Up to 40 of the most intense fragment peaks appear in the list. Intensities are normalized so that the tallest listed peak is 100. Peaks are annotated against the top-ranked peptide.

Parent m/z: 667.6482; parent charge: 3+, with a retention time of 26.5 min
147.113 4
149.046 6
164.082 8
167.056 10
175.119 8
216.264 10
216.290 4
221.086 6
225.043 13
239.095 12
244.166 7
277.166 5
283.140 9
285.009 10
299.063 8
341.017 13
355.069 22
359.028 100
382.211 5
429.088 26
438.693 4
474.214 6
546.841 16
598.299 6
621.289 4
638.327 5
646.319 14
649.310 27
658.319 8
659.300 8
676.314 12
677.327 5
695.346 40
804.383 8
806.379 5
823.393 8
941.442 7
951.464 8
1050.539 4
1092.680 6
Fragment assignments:
175.119,y(1)
676.314,y(6)
804.383,y(7)
941.442,y(8)
164.082,b(1)
277.166,b(2)
438.693,b(7)^2+
474.214,b(8)^2+
659.300,y(6)-NH3
646.319,precursor-CH4SO^3+
Proposed sequence: [Delta:H(2)C(2)]-HLNSHM[Oxidation]NALHQGMQANR
Posterior probability: 0.35
Observed mass: 1999.923 Da

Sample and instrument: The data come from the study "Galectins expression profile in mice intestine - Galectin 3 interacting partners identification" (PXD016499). Biological source: Mus musculus. Recorded for this sample: strain: C57BL/6; material: jejunum enterocytes. The sample was digested using trypsin. Note that fragmentation was by HCD.